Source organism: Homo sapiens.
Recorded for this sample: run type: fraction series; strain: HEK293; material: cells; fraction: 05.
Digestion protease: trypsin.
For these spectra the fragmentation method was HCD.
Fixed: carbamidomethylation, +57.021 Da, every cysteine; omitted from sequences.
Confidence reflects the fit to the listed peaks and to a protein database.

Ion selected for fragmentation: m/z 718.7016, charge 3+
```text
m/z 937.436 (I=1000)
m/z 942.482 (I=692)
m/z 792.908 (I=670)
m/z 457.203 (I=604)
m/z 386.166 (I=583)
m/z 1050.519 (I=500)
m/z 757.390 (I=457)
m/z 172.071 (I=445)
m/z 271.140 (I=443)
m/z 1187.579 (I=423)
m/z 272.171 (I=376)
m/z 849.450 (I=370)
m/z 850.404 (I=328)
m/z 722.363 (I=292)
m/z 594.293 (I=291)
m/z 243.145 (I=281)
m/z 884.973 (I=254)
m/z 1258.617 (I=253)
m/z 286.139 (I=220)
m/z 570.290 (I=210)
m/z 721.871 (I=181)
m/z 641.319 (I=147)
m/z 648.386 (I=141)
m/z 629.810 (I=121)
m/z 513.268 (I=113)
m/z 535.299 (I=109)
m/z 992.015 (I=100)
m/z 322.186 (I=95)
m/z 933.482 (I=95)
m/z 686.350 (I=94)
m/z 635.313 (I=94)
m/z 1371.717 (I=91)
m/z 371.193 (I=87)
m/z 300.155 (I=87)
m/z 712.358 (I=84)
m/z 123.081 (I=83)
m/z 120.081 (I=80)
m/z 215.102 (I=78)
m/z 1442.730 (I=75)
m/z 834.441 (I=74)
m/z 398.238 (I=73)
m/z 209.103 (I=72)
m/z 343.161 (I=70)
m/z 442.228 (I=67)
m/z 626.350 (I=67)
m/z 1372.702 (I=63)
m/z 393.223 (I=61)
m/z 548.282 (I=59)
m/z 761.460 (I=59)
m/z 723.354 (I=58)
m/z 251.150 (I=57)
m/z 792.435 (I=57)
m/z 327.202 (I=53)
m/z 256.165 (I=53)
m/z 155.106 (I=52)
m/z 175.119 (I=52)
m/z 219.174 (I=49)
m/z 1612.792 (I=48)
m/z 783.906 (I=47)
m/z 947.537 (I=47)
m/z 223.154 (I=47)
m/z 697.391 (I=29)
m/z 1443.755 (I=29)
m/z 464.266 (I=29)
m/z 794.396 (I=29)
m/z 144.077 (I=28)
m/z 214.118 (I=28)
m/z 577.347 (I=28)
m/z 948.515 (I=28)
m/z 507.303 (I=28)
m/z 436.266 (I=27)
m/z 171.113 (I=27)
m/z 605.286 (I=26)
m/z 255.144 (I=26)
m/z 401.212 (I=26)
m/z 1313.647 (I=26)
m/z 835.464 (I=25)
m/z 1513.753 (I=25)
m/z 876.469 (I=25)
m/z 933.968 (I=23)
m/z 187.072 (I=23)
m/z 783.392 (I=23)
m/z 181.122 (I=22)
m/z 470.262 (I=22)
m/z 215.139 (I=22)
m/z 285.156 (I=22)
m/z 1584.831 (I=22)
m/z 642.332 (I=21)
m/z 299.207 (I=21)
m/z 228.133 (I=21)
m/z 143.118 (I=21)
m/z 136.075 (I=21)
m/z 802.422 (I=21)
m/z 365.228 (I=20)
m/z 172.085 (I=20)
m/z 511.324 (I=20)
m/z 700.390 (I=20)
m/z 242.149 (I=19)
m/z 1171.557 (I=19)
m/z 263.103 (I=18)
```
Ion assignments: 175.12: y1 | 272.17: y2 | 401.21: y3 | 548.28: y4 | 635.31: y5 | 850.40: y8 | 937.44: y9 | 1050.52: y10 | 1187.58: y11 | 594.29: y11^2 | 1258.62: y12 | 629.81: y12^2 | 686.35: y13^2 | 1442.73: y14 | 721.87: y14^2 | 757.39: y15^2 | 792.91: y16^2 | 849.45: y17^2 | 884.97: y18^2 | 942.48: y19^2 | 992.02: y20^2 | 172.07: b2 | 271.14: b3 | 386.17: b4 | 457.20: b5 | 570.29: b6 | 641.32: b7 | 712.36: b8 | 783.39: b9 | 255.14: y2-NH3 | 783.91: y16-H2O^2 | 933.48: y19-H2O^2 | 933.97: y19-NH3^2 | 144.08: a2 | 243.15: a3 | 143.12: internal-AV-CO | 171.11: internal-AV | 187.07: internal-DA | 209.10: internal-AH | 214.12: internal-AAA | 215.10: internal-VD | 223.15: internal-HI-CO | 251.15: internal-HI | 256.17: internal-ALA | 286.14: internal-AVD | 300.16: internal-DAL | 322.19: internal-LAH | 327.20: internal-ALAA | 371.19: internal-DALA | 393.22: internal-ALAH | 120.08: F immonium
Ranking:
* [Carbamyl]-GAVDALAAALAHISGASSFEPR 0.99
Molecular formula: C93H148N28O31; Explained intensity: 82%; Bond coverage: 18 of 21; Source protein: ATP-dependent RNA helicase DDX50 (DDX50, Q9BQ39); Location: 557-578; Taxon: Homo sapiens